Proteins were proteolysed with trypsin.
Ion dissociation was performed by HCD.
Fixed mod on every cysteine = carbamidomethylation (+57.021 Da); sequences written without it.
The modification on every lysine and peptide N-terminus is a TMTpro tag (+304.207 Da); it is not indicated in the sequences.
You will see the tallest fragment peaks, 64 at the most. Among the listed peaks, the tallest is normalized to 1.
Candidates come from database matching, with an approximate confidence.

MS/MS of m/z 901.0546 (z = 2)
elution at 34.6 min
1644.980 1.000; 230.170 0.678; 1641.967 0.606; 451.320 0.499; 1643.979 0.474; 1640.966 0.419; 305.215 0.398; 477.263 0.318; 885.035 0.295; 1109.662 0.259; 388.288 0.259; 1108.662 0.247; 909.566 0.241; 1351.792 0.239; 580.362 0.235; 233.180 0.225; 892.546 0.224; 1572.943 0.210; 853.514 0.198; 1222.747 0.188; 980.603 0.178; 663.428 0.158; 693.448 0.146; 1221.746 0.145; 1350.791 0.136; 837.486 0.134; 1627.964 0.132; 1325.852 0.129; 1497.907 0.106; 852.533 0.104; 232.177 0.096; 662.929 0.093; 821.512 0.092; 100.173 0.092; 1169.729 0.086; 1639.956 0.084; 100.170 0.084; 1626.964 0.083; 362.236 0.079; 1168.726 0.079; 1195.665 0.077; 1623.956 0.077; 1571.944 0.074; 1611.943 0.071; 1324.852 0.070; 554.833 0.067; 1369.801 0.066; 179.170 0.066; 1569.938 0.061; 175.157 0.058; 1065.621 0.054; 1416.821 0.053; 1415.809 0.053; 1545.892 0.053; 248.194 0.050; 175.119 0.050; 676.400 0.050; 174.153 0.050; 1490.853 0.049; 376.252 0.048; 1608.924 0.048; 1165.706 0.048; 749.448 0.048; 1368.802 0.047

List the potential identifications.
GDKAQIEK (prob. 99%)

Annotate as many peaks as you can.
tag ion = 305.215, b(1) = 362.236, y(1) = 451.320, b(2) = 477.263, b(5)++ = 554.833, y(2) = 580.362, y(6)++ = 662.929, y(3) = 693.448, y(4) = 821.512, y(5) = 892.546, b(3) = 909.566, b(4) = 980.603, b(5) = 1108.662, b(5) 13C = 1109.662, b(6) = 1221.746, b(6) 13C = 1222.747, y(6) = 1324.852, b(7) = 1350.791